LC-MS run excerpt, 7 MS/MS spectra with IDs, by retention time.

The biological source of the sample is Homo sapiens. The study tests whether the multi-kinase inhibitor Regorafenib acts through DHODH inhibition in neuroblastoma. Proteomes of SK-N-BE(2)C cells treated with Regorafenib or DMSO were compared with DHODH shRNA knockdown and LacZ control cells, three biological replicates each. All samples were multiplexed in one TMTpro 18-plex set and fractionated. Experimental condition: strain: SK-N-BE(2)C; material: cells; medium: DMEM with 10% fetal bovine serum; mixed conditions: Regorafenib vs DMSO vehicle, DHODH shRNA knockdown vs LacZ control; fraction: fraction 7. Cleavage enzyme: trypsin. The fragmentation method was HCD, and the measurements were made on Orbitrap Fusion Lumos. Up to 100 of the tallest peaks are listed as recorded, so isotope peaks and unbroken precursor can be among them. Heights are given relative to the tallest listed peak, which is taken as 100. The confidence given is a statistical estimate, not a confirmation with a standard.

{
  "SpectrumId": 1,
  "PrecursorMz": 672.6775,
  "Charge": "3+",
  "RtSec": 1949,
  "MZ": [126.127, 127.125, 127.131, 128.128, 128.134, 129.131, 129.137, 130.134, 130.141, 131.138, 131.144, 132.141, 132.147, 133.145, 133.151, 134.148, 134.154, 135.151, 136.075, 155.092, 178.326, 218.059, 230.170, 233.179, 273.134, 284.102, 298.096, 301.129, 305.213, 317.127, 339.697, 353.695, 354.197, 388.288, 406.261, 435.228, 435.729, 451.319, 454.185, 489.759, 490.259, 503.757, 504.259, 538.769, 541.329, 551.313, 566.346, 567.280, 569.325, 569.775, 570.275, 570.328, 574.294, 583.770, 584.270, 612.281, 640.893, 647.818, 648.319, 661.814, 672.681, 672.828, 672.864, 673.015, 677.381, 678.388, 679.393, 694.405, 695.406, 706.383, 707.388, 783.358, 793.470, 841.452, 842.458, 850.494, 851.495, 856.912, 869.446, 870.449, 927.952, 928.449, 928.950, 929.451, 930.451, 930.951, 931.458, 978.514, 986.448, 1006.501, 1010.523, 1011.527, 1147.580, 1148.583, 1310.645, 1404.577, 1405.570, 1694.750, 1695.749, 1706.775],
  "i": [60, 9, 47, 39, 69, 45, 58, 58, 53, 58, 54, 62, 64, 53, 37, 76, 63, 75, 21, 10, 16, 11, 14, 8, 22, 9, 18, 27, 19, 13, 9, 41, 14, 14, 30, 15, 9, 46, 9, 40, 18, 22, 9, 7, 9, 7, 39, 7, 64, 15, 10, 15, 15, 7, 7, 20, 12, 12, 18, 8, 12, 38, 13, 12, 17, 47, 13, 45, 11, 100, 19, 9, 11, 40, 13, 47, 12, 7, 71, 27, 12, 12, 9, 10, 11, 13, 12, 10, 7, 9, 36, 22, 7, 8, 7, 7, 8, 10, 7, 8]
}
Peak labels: 126.127 tag reporter, 127.125 tag reporter, 127.131 tag reporter, 128.128 tag reporter, 128.134 tag reporter, 129.131 tag reporter, 129.137 tag reporter, 130.134 tag reporter, 130.141 tag reporter, 131.138 tag reporter, 131.144 tag reporter, 132.141 tag reporter, 132.147 tag reporter, 133.145 tag reporter, 133.151 tag reporter, 134.148 tag reporter, 134.154 tag reporter, 135.151 tag reporter, 136.075 imm. Y, 218.059 internal-C(cam)G, 273.134 internal-YH-CO, 298.096 internal-HC(cam), 301.129 internal-YH, 305.213 cleaved tag, 317.127 internal-C(cam)GV, 353.695 b3++, 354.197 b3++ isotope, 406.261 b1, 435.228 b4++, 435.729 b4++ isotope, 451.319 y1, 454.185 internal-HC(cam)GV, 503.757 b5++, 504.259 b5++ isotope, 541.329 a2, 551.313 b2-H2O, 566.346 y2, 569.325 b2, 570.328 b2 isotope, 574.294 y7++, 583.770 b6++, 584.270 b6++ isotope, 612.281 b7++, 661.814 b8++, 672.681 precursor+++, 673.015 precursor+++ isotope, 677.381 y3-NH3, 678.388 a3, 679.393 a3 isotope, 694.405 y3, 695.406 y3 isotope, 706.383 b3, 707.388 b3 isotope, 783.358 b10++, 793.470 y4, 841.452 a4, 842.458 a4 isotope, 850.494 y5, 851.495 y5 isotope, 869.446 b4, 870.449 b4 isotope, 978.514 a5, 1006.501 b5, 1010.523 y6, 1011.527 y6 isotope, 1147.580 y7, 1148.583 y7 isotope, 1310.645 y8
Potential peptides:
  (tmtpro)-TYHYHC(cam)GVQDK(tmtpro) (very high)
PTMs: a TMTpro tag on the N-terminus, carbamidomethylation on C6 and a TMTpro tag on K11 | Monoisotopic mass: 2015.0180 Da | Species: Homo sapiens | Order not shown by the fragments: none

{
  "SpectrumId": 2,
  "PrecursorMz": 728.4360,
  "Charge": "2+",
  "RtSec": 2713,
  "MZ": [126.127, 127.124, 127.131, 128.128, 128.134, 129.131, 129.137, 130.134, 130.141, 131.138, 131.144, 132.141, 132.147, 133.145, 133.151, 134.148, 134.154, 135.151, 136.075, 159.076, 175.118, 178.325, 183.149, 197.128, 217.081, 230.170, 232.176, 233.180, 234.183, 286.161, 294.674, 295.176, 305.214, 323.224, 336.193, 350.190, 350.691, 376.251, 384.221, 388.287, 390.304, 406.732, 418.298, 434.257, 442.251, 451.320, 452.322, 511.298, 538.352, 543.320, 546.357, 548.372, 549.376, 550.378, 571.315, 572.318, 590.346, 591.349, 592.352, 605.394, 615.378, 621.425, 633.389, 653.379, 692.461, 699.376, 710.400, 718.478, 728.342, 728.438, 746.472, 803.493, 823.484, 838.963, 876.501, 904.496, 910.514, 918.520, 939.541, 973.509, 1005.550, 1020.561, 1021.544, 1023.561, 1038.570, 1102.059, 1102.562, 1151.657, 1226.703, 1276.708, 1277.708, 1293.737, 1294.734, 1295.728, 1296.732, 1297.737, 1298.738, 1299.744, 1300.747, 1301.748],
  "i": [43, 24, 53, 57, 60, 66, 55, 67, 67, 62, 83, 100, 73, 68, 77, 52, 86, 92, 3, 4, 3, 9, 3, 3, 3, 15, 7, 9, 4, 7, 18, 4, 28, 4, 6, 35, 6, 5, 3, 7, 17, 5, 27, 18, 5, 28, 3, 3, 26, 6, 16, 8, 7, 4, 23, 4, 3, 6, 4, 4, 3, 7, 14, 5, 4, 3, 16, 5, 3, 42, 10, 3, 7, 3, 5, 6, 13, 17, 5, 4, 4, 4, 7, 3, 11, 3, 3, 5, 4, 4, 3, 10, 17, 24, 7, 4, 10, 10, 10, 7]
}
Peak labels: 126.127 tag reporter, 127.124 tag reporter, 127.131 tag reporter, 128.128 tag reporter, 128.134 tag reporter, 129.131 tag reporter, 129.137 tag reporter, 130.134 tag reporter, 130.141 tag reporter, 131.138 tag reporter, 131.144 tag reporter, 132.141 tag reporter, 132.147 tag reporter, 133.145 tag reporter, 133.151 tag reporter, 134.148 tag reporter, 134.154 tag reporter, 135.151 tag reporter, 305.214 cleaved tag, 390.304 a1, 418.298 b1, 451.320 y1, 452.322 y1 isotope, 538.352 y2, 546.357 b2, 605.394 a3, 615.378 b3-H2O, 633.389 b3, 653.379 y3, 710.400 y4, 718.478 a4, 728.438 precursor++, 746.472 b4, 803.493 b5, 823.484 y5, 910.514 y6, 918.520 b6, 1005.550 b7, 1020.561 y7-H2O, 1021.544 y7-NH3, 1038.570 y7
Potential peptides:
  (tmtpro)-IQSLGDSK(tmtpro) (very high)
PTMs: a TMTpro tag on the N-terminus and a TMTpro tag on K8 | Monoisotopic mass: 1454.8590 Da | Species: Homo sapiens | Order not shown by the fragments: none

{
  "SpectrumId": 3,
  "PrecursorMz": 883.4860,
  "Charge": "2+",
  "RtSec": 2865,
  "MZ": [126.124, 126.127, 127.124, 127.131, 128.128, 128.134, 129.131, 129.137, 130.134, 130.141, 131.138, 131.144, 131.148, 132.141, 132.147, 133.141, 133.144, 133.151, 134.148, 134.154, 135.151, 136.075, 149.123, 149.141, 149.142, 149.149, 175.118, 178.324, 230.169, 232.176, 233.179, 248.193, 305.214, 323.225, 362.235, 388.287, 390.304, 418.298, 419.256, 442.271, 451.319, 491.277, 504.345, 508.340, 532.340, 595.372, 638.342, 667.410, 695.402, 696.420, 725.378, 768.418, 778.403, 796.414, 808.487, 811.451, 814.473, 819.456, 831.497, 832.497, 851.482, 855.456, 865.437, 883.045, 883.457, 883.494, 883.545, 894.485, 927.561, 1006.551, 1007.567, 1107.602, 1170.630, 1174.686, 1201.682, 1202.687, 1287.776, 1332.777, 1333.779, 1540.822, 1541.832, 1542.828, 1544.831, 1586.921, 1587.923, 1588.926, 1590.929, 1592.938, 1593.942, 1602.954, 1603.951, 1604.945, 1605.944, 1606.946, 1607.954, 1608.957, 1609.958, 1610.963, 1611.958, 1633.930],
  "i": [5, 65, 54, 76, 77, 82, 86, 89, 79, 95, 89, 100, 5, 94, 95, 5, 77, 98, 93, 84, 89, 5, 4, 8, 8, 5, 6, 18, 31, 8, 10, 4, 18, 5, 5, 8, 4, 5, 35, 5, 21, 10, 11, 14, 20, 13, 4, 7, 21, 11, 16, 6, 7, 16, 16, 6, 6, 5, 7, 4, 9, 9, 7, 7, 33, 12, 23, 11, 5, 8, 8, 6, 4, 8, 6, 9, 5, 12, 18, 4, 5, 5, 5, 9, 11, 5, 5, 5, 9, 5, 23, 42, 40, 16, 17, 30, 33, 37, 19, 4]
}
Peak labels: 126.124 tag reporter, 126.127 tag reporter, 127.124 tag reporter, 127.131 tag reporter, 128.128 tag reporter, 128.134 tag reporter, 129.131 tag reporter, 129.137 tag reporter, 130.134 tag reporter, 130.141 tag reporter, 131.138 tag reporter, 131.144 tag reporter, 131.148 tag reporter, 132.141 tag reporter, 132.147 tag reporter, 133.141 tag reporter, 133.144 tag reporter, 133.151 tag reporter, 134.148 tag reporter, 134.154 tag reporter, 135.151 tag reporter, 136.075 imm. Y, 305.214 cleaved tag, 419.256 b1, 451.319 y1, 504.345 a2, 508.340 y2, 532.340 b2, 595.372 y3, 667.410 a3, 695.402 b3, 696.420 y4, 808.487 b4, 811.451 y5, 851.482 precursor-CH4SO++, 894.485 y6-CH4SO, 1006.551 b6-CH4SO, 1007.567 y7-CH4SO, 1107.602 b7-CH4SO, 1170.630 y8-CH4SO
Potential peptides:
  (tmtpro)-NIYLM(ox)DTSGK(tmtpro) (very high)
PTMs: a TMTpro tag on the N-terminus, oxidation on M5 and a TMTpro tag on K10 | Monoisotopic mass: 1764.9577 Da | Species: Homo sapiens | Order not shown by the fragments: none

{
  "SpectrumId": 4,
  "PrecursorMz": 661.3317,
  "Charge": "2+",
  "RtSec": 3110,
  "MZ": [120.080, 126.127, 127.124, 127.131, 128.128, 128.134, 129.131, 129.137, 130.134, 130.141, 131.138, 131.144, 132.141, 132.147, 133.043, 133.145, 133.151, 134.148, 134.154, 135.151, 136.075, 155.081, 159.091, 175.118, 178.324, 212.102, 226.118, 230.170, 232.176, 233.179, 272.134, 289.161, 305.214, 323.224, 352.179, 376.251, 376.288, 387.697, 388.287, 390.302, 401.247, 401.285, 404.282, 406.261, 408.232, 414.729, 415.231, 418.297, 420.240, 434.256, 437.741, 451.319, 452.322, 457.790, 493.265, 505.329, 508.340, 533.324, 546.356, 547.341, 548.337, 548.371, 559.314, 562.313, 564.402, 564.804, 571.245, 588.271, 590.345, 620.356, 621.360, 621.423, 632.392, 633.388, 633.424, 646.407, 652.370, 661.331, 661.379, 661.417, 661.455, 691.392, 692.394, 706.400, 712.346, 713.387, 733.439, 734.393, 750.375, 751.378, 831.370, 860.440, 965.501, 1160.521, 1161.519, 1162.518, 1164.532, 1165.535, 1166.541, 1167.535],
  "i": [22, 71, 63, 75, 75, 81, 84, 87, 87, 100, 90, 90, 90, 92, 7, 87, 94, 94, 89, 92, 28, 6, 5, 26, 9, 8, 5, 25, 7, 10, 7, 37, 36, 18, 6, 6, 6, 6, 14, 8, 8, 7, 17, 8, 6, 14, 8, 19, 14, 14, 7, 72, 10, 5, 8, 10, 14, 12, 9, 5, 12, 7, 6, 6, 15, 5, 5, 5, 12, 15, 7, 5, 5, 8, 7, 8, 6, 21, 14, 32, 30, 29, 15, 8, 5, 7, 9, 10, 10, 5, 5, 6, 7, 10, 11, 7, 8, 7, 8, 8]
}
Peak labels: 126.127 tag reporter, 127.124 tag reporter, 127.131 tag reporter, 128.128 tag reporter, 128.134 tag reporter, 129.131 tag reporter, 129.137 tag reporter, 130.134 tag reporter, 130.141 tag reporter, 131.138 tag reporter, 131.144 tag reporter, 132.141 tag reporter, 132.147 tag reporter, 133.145 tag reporter, 133.151 tag reporter, 134.148 tag reporter, 134.154 tag reporter, 135.151 tag reporter, 159.091 imm. W, 175.118 y1, 272.134 y2-NH3, 289.161 y2, 305.214 cleaved tag, 571.245 y5-NH3, 588.271 y5, 661.331 precursor++, 706.400 a3, 734.393 b3, 831.370 y7
Potential peptides:
  (tmtpro)-WGWPSDNR (high)
PTMs: a TMTpro tag on the N-terminus | Monoisotopic mass: 1320.6536 Da | Order not shown by the fragments: G2-W3, P4-D6

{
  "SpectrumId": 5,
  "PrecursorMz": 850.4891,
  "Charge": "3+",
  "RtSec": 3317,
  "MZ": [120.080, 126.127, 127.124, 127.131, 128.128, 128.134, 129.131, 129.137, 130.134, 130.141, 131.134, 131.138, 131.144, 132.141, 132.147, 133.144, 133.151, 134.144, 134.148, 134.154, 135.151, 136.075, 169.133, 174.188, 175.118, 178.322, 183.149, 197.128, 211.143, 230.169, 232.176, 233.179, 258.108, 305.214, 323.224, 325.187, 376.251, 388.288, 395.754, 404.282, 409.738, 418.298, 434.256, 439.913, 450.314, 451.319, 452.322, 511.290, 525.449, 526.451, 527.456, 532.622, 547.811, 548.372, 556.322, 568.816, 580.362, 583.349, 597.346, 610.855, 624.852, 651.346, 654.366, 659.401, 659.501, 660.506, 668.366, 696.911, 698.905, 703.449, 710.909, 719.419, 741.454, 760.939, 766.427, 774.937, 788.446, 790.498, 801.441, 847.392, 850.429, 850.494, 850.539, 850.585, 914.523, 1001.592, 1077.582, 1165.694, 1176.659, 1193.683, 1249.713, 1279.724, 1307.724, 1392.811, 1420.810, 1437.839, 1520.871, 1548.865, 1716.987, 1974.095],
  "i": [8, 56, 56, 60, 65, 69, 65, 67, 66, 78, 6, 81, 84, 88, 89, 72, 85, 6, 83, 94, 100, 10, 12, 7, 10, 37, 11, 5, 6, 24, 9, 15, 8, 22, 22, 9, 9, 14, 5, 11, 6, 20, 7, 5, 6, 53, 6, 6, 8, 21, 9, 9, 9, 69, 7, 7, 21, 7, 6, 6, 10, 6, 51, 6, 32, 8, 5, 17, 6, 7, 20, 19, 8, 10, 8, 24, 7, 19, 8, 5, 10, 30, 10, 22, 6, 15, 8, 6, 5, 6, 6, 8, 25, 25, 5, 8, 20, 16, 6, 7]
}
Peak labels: 126.127 tag reporter, 127.124 tag reporter, 127.131 tag reporter, 128.128 tag reporter, 128.134 tag reporter, 129.131 tag reporter, 129.137 tag reporter, 130.134 tag reporter, 130.141 tag reporter, 131.134 tag reporter, 131.138 tag reporter, 131.144 tag reporter, 132.141 tag reporter, 132.147 tag reporter, 133.144 tag reporter, 133.151 tag reporter, 134.144 tag reporter, 134.148 tag reporter, 134.154 tag reporter, 135.151 tag reporter, 136.075 imm. Y, 169.133 internal-PV-CO, 197.128 internal-PV, 258.108 internal-QE, 305.214 cleaved tag, 325.187 internal-QPV, 409.738 b4++, 434.256 b1, 451.319 y1, 452.322 y1 isotope, 547.811 b6++, 548.372 y2, 556.322 y7-H2O++, 597.346 b7++, 654.366 b8++, 659.401 y3-H2O, 710.909 b9++, 719.419 y10-H2O++, 766.427 b10-NH3++, 774.937 b10++, 788.446 y4-NH3, 801.441 b4-NH3, 850.494 precursor+++, 914.523 b5-NH3, 1001.592 y6, 1077.582 b6-NH3, 1165.694 a7, 1176.659 b7-NH3, 1193.683 b7, 1279.724 a8, 1307.724 b8, 1392.811 a9, 1420.810 b9, 1437.839 y10-H2O, 1520.871 a10, 1548.865 b10
Potential peptides:
  (tmtpro)-EIRDLYVNIQPVQEPK(tmtpro) (very high)
PTMs: a TMTpro tag on the N-terminus and a TMTpro tag on K16 | Monoisotopic mass: 2548.4510 Da | Species: Homo sapiens | Order not shown by the fragments: I2-D4, L5-Y6, P11-E14

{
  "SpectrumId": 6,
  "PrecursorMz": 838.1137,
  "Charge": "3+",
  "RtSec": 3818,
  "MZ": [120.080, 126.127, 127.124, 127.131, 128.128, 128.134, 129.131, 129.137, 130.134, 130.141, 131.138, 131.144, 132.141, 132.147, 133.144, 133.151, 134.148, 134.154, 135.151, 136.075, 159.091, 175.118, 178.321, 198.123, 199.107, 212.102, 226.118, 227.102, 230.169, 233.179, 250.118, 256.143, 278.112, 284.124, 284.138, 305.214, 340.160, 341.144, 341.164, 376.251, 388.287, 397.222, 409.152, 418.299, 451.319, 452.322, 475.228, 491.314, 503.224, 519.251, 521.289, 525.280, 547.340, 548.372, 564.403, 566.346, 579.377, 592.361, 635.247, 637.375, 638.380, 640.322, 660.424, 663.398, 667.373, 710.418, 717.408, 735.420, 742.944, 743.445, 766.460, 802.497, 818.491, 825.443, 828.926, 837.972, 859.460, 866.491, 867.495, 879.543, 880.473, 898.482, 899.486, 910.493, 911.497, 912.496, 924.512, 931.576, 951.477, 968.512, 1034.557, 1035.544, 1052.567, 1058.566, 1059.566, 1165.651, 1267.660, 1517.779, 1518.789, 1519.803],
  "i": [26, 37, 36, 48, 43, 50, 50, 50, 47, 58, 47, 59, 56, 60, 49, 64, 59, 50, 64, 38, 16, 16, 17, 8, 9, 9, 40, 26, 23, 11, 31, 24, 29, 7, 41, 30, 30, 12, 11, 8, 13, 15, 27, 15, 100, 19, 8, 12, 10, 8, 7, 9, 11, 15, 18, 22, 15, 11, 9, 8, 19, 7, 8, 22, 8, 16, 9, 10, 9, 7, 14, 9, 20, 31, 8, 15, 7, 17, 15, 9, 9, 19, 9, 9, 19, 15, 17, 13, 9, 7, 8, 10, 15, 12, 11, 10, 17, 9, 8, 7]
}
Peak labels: 126.127 tag reporter, 127.124 tag reporter, 127.131 tag reporter, 128.128 tag reporter, 128.134 tag reporter, 129.131 tag reporter, 129.137 tag reporter, 130.134 tag reporter, 130.141 tag reporter, 131.138 tag reporter, 131.144 tag reporter, 132.141 tag reporter, 132.147 tag reporter, 133.144 tag reporter, 133.151 tag reporter, 134.148 tag reporter, 134.154 tag reporter, 135.151 tag reporter, 136.075 imm. Y, 175.118 y1, 305.214 cleaved tag, 519.251 y4, 547.340 b2, 660.424 b3, 818.491 b5, 859.460 y7, 931.576 b6, 1267.660 y11-CH4SO
Potential peptides:
  (tmtpro)-EILSALYSPM(ox)DIQVLSQER (high)
PTMs: a TMTpro tag on the N-terminus and oxidation on M10 | Monoisotopic mass: 2511.3215 Da | Species: Homo sapiens | Order not shown by the fragments: E1-I2, S4-A5, Y7-I12, Q13-L15, S16-E18

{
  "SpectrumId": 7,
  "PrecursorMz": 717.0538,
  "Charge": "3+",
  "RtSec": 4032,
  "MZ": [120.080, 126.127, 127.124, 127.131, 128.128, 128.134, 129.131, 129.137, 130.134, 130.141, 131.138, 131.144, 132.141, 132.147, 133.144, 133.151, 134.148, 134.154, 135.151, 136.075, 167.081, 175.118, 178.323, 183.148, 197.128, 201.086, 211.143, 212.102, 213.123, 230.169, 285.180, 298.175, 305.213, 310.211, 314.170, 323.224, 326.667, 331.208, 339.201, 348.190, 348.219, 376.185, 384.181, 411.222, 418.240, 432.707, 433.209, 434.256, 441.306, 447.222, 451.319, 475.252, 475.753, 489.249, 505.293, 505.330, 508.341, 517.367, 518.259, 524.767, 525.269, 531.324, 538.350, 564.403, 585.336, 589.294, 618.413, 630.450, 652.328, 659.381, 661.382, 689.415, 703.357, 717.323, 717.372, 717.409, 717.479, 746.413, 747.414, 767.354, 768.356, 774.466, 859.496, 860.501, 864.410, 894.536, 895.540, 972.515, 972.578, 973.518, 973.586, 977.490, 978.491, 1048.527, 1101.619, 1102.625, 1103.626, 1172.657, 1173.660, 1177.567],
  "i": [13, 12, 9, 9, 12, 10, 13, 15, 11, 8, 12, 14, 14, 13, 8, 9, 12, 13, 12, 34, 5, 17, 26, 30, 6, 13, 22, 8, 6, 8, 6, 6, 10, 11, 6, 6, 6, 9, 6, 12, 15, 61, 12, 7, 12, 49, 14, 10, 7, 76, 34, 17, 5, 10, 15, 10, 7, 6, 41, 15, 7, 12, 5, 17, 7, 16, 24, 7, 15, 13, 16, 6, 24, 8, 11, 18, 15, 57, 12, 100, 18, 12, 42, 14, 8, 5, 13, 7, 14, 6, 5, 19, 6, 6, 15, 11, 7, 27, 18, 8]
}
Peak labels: 126.127 tag reporter, 127.124 tag reporter, 127.131 tag reporter, 128.128 tag reporter, 128.134 tag reporter, 129.131 tag reporter, 129.137 tag reporter, 130.134 tag reporter, 130.141 tag reporter, 131.138 tag reporter, 131.144 tag reporter, 132.141 tag reporter, 132.147 tag reporter, 133.144 tag reporter, 133.151 tag reporter, 134.148 tag reporter, 134.154 tag reporter, 135.151 tag reporter, 175.118 y1, 305.213 cleaved tag, 314.170 internal-IAE, 331.208 y3, 411.222 internal-PIAE, 418.240 y4, 434.256 b1, 505.293 b2, 531.324 y5, 652.328 b3, 659.381 y6, 703.357 b4-CH4SO, 746.413 y7, 747.414 y7 isotope, 767.354 b4, 768.356 b4 isotope, 859.496 y8, 860.501 y8 isotope, 864.410 b5, 972.578 y9, 973.586 y9 isotope, 977.490 b6, 978.491 b6 isotope, 1048.527 b7, 1101.619 y10, 1102.625 y10 isotope, 1103.626 y10 2nd isotope, 1172.657 y11, 1173.660 y11 isotope, 1177.567 b8
Potential peptides:
  (tmtpro)-EAM(ox)DPIAELLSQLSGVR (very high)
PTMs: a TMTpro tag on the N-terminus and oxidation on M3 | Monoisotopic mass: 2148.1421 Da | Species: Homo sapiens | Order not shown by the fragments: G15-V16